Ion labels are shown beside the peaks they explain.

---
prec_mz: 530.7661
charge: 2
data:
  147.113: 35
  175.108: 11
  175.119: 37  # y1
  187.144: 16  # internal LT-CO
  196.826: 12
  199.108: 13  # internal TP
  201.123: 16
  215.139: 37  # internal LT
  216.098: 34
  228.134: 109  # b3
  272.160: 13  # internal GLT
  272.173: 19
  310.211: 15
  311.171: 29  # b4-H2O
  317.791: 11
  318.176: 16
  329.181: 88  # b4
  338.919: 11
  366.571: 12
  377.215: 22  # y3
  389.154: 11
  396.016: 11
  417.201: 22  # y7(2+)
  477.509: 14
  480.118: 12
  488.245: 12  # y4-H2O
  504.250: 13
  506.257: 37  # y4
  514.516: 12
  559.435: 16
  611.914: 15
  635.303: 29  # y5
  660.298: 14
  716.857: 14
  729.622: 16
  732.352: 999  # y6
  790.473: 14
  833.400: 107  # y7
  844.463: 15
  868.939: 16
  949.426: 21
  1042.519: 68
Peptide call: GGLTPEETTR, confident, 99%
Chemical formula: C43H73N13O18 | Precursor mass error: -1.9 ppm | Protein match: Octanoyl-[acyl-carrier-protein]:protein N-octanoyltransferase LIPT2, mitochondrial (Lipt2, Q9D009) | Residues: 63-72 | Precursor neutral mass: 1059.518 Da

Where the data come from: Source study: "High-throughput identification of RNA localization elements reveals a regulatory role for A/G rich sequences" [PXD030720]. Derived from Mus musculus. Sample conditions: material: RNA pull-down eluate from differentiated neuronal cell lysate; extract: desthiobiotinylated RNA affinity purification. For digestion, trypsin was used. Source instrument: Q Exactive HF. Charge deconvolution was applied to those fragments whose charge was readable.